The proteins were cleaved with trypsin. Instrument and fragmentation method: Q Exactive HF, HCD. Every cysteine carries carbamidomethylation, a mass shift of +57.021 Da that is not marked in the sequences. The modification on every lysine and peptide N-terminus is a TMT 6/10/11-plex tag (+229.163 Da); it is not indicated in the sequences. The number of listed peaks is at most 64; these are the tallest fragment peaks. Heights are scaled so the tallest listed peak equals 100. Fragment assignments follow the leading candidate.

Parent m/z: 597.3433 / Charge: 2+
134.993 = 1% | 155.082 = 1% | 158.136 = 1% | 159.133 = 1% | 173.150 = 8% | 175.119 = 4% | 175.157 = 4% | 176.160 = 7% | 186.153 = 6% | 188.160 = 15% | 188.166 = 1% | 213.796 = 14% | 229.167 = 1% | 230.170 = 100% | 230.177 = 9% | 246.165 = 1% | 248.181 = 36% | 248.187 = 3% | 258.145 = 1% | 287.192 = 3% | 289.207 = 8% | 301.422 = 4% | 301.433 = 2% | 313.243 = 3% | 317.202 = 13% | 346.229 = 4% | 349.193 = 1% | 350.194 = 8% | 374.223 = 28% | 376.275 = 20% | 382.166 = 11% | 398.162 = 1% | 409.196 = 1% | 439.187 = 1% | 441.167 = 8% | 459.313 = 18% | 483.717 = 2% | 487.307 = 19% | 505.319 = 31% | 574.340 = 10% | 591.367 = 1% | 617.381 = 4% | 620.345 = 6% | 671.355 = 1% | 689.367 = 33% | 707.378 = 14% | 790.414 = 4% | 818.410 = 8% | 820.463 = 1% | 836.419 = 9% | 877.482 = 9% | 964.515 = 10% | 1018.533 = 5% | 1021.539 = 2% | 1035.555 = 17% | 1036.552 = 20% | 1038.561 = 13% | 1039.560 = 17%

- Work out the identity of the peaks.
  y1 = 376.275 | y2 = 505.319 | y3 = 620.345 | y4 = 707.378 | y5 = 820.463 | y6 = 877.482 | b1 = 317.202 | b2 = 374.223 | b3 = 487.307 | b4 = 574.340 | b5 = 689.367 | b6 = 818.410 | b5-H2O = 671.355 | a1 = 289.207 | a2 = 346.229 | a3 = 459.313 | a6 = 790.414 | internal GIS = 258.145 | intact tag = 230.170

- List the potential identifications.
  SGISDEK
Chance of being right: 0.99
Other possibilities: n/a

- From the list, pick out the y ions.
  y1, y2, y3, y4, y5 and y6.

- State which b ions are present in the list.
  b1, b2, b3, b4, b5 and b6.

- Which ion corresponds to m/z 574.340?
  It is b4 at m/z 574.340: the first 4 residues (SGIS), charge 1+.